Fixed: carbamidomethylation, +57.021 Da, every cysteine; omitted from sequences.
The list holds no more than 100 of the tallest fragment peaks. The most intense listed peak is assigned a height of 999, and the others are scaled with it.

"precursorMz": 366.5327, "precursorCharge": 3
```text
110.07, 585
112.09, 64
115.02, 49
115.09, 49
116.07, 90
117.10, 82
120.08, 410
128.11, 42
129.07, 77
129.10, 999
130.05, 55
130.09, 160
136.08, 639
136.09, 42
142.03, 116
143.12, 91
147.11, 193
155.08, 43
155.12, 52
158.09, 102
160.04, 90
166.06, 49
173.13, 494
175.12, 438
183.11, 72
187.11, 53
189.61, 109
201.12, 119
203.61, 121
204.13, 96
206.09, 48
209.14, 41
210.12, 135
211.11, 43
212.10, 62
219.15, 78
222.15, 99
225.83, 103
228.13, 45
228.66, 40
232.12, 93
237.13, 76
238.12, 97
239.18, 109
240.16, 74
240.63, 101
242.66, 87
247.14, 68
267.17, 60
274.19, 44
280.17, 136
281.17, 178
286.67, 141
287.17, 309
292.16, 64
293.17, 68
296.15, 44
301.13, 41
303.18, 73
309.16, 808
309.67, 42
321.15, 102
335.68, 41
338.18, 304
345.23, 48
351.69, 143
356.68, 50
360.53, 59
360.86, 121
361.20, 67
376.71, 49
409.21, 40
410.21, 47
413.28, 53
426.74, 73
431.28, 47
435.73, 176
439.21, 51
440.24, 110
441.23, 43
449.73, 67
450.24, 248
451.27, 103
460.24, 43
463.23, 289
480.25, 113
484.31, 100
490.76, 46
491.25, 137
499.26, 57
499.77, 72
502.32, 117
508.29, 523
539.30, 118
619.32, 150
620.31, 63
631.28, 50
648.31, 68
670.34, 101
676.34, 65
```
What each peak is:
175.12 y1 +R
303.18 y2 +Q
440.24 y3 +H
539.30 y4 +V
670.34 y5 +M
335.68 y5++
435.73 y7++ +SL
499.77 y8++ +Q
228.13 b2 +VQ
158.09 y1-NH3
490.76 y8-H2O++
491.25 y8-NH3++
210.12 b2-H2O
211.11 b2-NH3
287.17 a3
360.53 parent-H2O+++
360.86 parent-NH3+++
110.07 immonium H
112.09 immonium R-NH3
Candidate sequences:
- VQSLMVHQR 99%
Mods: none | Chemical formula: C46H80N16O13S | Precursor error: -4.4 ppm | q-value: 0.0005 | Source protein: SWI/SNF-related matrix-associated actin-dependent regulator of chromatin subfamily E member 1 (SMARCE1, Q969G3) | Position in protein: 231-239 | Neutral mass: 1096.576 Da | Peptide ends: one end was not made by the enzyme

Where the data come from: Sample species: Homo sapiens. Experimental condition: strain: Expi293F; material: purified recombinant PBAF complex bound to acetylated nucleosome; treatment: DSS cross-linking with ADP-BeF3. Peptides were produced with trypsin as the protease. Instrument = Q Exactive; fragmentation = HCD.